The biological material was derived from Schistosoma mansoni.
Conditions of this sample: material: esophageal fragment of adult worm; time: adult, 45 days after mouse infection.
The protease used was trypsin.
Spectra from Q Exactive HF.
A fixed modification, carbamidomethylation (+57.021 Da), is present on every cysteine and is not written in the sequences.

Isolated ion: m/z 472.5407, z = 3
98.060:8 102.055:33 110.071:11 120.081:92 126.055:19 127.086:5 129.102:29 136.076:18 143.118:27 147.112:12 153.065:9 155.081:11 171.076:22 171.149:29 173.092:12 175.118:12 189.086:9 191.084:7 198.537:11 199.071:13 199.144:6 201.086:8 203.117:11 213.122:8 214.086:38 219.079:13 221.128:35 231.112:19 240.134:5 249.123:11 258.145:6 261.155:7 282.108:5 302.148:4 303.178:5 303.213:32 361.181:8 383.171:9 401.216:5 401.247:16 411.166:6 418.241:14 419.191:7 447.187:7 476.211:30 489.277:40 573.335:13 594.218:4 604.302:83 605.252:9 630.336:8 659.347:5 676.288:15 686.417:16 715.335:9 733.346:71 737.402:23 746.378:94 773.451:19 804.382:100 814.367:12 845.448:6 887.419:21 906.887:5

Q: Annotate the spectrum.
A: 102.055 a_1 | 120.081 imm(F) | 129.102 y_1-H2O | 147.112 y_1 | 173.092 AE-CO internal | 189.086 a_2 | 191.084 M[+15.9949]A-CO internal | 199.071 b_2-H2O | 201.086 AE internal | 219.079 M[+15.9949]A internal | 221.128 TF-CO internal | 231.112 TF-H2O internal | 249.123 TF internal | 303.213 y_2 | 401.216 y_3-NH3 | 418.241 y_3 | 447.187 b_4-H2O | 476.211 y_8++ | 489.277 y_4 | 594.218 b_5-H2O | 604.302 y_5 | 715.335 y_6-H2O | 733.346 y_6 | 804.382 y_7 | 887.419 y_8-CH4SO

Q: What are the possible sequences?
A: ESTFM[+15.9949]AEDADRK [99%]

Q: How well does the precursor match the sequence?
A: The calculated m/z equals 472.5418; accordingly, the error equals -2.2 ppm.

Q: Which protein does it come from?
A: Tropomyosin-2 (P42638), residues 150 to 161; the same sequence is also encoded elsewhere (other genes: 4).

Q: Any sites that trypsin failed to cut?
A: The number of missed sites is 1: after R11.